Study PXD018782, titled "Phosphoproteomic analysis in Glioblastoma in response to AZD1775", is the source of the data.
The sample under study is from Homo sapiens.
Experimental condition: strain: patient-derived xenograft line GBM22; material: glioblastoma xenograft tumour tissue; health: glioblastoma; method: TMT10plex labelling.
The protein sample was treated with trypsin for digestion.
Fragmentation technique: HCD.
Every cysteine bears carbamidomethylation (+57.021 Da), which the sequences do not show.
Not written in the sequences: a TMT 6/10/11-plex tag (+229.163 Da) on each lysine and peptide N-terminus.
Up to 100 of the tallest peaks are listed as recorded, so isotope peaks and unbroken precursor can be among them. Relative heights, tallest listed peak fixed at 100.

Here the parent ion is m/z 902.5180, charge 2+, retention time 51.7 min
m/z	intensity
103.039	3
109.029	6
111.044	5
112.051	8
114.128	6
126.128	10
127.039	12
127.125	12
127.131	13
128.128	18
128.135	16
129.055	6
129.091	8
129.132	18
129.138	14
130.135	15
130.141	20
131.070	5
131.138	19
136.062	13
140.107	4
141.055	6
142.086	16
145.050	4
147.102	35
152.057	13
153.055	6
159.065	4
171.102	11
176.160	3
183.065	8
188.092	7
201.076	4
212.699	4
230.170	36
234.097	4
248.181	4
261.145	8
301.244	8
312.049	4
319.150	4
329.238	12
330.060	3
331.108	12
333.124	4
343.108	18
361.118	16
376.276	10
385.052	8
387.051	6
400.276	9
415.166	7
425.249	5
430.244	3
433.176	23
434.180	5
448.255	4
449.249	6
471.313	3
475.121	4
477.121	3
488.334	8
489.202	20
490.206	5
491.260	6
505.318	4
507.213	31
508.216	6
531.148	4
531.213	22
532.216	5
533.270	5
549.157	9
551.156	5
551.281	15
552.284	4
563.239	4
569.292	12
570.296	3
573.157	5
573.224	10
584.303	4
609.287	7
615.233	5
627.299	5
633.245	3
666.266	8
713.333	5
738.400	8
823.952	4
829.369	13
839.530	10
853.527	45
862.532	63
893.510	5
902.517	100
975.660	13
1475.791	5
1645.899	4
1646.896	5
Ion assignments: 376.276 y1, 505.318 y2, 975.660 y4, 488.334 y4^2, 1475.791 y8, 738.400 y8^2, 329.238 b1, 400.276 b2, 471.313 b3, 829.369 b5, 301.244 a1, 853.527 precursor-H3PO4^2, 893.510 precursor-H2O^2, 902.517 precursor^2, 230.170 tag ion, 126.128 reporter ion, 127.125 reporter ion, 127.131 reporter ion, 128.128 reporter ion, 128.135 reporter ion, 129.132 reporter ion, 129.138 reporter ion, 130.135 reporter ion, 130.141 reporter ion, 131.138 reporter ion
Sequences that fit:
1. VAAY(ph)DKLEK | 0.99
Modifications: phosphorylation on Y4; Molecular formula: C71[13C]12H138N14[15N]3O24P; Calculated mass: 1803.0152 Da; Protein: Myosin-9 (MYH9, P35579); Order not shown by the fragments: Y4-D5, K6-L7